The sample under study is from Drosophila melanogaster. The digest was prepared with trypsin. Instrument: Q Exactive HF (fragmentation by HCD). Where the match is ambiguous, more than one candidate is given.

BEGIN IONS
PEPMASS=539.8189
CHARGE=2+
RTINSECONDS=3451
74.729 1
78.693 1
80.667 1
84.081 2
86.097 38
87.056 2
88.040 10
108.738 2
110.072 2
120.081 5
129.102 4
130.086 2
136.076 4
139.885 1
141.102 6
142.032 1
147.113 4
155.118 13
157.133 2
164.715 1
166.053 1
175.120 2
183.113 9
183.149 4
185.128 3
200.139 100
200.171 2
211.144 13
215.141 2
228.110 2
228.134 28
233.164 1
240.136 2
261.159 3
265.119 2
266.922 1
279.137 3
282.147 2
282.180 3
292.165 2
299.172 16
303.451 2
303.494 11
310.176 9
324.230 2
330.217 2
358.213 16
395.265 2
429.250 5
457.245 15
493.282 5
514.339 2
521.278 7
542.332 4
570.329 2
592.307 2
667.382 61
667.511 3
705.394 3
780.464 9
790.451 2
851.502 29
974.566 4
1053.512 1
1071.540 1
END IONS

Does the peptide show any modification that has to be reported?
No modification to report.

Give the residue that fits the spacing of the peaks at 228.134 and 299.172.
Gap of 71.038 observed, consistent with residue mass 71.037 for alanine (A).

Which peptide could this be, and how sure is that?
NIAIPLFYK
Confidence in the match: very high

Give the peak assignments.
y1 (147.113), y2 (310.176), y3 (457.245), y4 (570.329), y5 (667.382), y6 (780.464), y7 (851.502), b2 (228.134), b3 (299.172), y1-H2O (129.102), y1-NH3 (130.086), y2-H2O (292.165), b3-NH3 (282.147), a1 (87.056), a2 (200.139), int(IA-CO) (157.133), int(IP-CO) (183.149), int(IA) (185.128), int(IP) (211.144), int(LF-CO) (233.164), int(LF) (261.159), int(AIP) (282.180), int(IPL) (324.230), int(PLF) (358.213), int(IAIP) (395.265), int(PLFY) (521.278), imm K-NH3 (84.081), imm L/I (86.097), imm F (120.081), imm Y (136.076)

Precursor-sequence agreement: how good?
The m/z calculates to 539.8184, so the error is +0.9 ppm.